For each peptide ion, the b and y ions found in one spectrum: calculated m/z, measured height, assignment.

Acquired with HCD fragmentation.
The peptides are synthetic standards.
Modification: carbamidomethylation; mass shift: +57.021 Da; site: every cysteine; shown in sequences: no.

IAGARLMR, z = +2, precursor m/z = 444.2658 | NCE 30
175.119 100 y1
185.128 42 b2
242.150 10 b3
306.159 8 y2
313.187 5 b4
323.694 3 y5 2+
352.205 15 y6 2+
387.724 44 y7 2+
419.243 22 y3
469.288 16 b5
582.372 10 b6
703.403 14 y6
713.413 44 b7
774.440 18 y7

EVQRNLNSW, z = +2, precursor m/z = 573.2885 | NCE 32
205.097 93 y1
229.118 10 b2
292.129 84 y2
357.177 3 b3
370.706 3 b6 2+
406.172 4 y3
427.728 4 b7 2+
471.244 5 b8 2+
513.278 15 b4
627.321 30 b5
740.405 44 b6
789.400 19 y6
854.448 100 b7
917.459 50 y7
941.480 49 b8
1016.527 2 y8

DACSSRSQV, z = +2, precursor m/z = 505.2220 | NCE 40
118.086 78 y1
187.071 36 b2
246.145 7 y2
332.175 9 y6 2+
347.102 11 b3
489.278 40 y4
576.310 31 y5
663.342 100 y6
823.373 41 y7

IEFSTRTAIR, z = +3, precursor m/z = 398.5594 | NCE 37
175.119 98 y1
243.134 13 b2
288.203 10 y2
308.698 4 y5 2+
359.240 17 y3
402.738 30 y7 2+
460.288 43 y4
476.272 100 y8 2+
540.793 76 y9 2+
906.468 6 b8

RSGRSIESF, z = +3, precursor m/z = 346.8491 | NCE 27
166.086 46 y1
229.135 3 b4 2+
253.118 11 y2
272.651 13 b5 2+
329.193 20 b6 2+
393.714 100 b7 2+
437.230 72 b8 2+
786.422 2 b7

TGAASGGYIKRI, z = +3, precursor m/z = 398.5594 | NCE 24
132.102 1 y1
159.076 30 b2
230.114 9 b3
265.195 1 y4 2+
288.203 2 y2
301.151 1 b4
346.726 1 y5 2+
375.237 2 y6 2+
388.183 1 b5
403.748 9 y7 2+
416.298 4 y3
447.264 42 y8 2+
482.782 66 y9 2+
502.226 1 b7
518.301 78 y10 2+
529.382 4 y4
531.788 1 b11 2+
546.812 100 y11 2+
665.289 1 b8
692.445 2 y5
749.467 2 y6
806.488 6 y7
893.520 5 y8
964.557 1 y9

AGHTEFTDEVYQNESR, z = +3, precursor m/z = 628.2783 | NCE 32
129.066 3 b2
175.119 12 y1
262.151 25 y2
266.125 7 b3
317.151 4 y5 2+
322.145 2 b6 2+
367.172 8 b4
391.194 11 y3
398.683 14 y6 2+
430.183 9 b8 2+
448.217 2 y7 2+
494.704 7 b9 2+
496.215 14 b5
505.237 57 y4
633.295 60 y5
643.283 16 b6
744.331 10 b7
796.358 100 y6
859.358 25 b8
895.427 12 y7
988.401 51 b9
1024.469 3 y8
1087.469 18 b10
1250.532 2 b11

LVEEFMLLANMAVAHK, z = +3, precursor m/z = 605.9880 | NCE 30
147.113 8 y1
213.160 55 b2
284.172 22 y2
342.202 8 b3
355.209 32 y3
385.703 3 y7 2+
421.221 5 y8 2+
454.277 20 y4
471.245 7 b4
477.763 10 y9 2+
525.314 29 y5
534.305 12 y10 2+
599.825 13 y11 2+
618.313 6 b5
656.355 19 y6
673.360 21 y12 2+
737.881 8 y13 2+
749.354 17 b6
770.398 54 y7
802.402 33 y14 2+
835.426 1 b15 2+
841.435 100 y8
851.936 10 y15 2+
862.438 14 b7
954.519 76 y9
975.522 3 b8
1046.559 1 b9
1067.603 39 y10
1198.644 14 y11
1345.712 5 y12

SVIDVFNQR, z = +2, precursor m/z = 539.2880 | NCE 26
175.119 3 y1
187.108 67 b2
300.192 15 b3
303.178 4 y2
332.182 4 y5 2+
389.696 1 y6 2+
415.219 20 b4
417.220 18 y3
446.238 49 y7 2+
495.772 2 y8 2+
514.287 8 b5
564.289 69 y4
661.356 1 b6
663.357 43 y5
775.398 1 b7
778.384 100 y6
891.468 89 y7
903.457 1 b8

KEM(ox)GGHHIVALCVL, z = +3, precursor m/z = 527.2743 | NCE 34
132.102 58 y1
231.170 18 y2
258.145 2 b2
328.645 1 b6 2+
391.201 1 y3
397.174 34 b7 2+
405.180 1 b3
453.716 39 b8 2+
503.250 45 b9 2+
538.769 100 b10 2+
595.311 40 b11 2+
656.282 4 b6
661.839 5 y12 2+
675.326 14 b12 2+
724.860 2 b13 2+
793.341 3 b7
906.425 3 b8
1005.493 1 b9
1076.531 1 b10
1189.615 1 b11

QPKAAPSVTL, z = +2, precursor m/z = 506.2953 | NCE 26
132.102 21 y1
233.150 100 y2
390.224 5 b8 2+
440.748 11 b9 2+
496.288 3 b5
516.303 8 y5
680.373 9 b7
779.441 39 b8
880.489 8 b9

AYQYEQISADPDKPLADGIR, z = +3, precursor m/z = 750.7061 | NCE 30
175.119 8 y1
235.108 42 b2
345.224 54 y3
363.166 47 b3
371.216 7 y7 2+
435.264 11 y8 2+
460.251 7 y4
526.230 10 b4
531.289 9 y5
541.304 68 y10 2+
598.817 13 y11 2+
634.336 14 y12 2+
655.272 3 b5
677.852 87 y13 2+
734.394 48 y14 2+
741.425 68 y7
783.331 4 b6
798.423 28 y15 2+
862.944 62 y16 2+
869.520 22 y8
895.933 3 b16 2+
896.415 4 b7
944.476 100 y17 2+
984.547 5 y9
1008.505 29 y18 2+
1081.600 57 y10
1196.627 12 y11
1267.664 9 y12
1354.696 21 y13
1467.780 5 y14

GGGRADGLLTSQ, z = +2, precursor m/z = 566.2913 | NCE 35
115.050 1 b2
147.076 100 y1
234.108 89 y2
328.173 7 b4
335.156 10 y3
342.675 2 b8 2+
399.210 4 b5
399.217 4 b9 2+
448.240 2 y4
449.741 4 b10 2+
493.257 1 b11 2+
514.237 39 b6
571.258 16 b7
684.342 74 b8
797.426 59 b9
898.474 19 b10
985.506 9 b11
1017.532 1 y10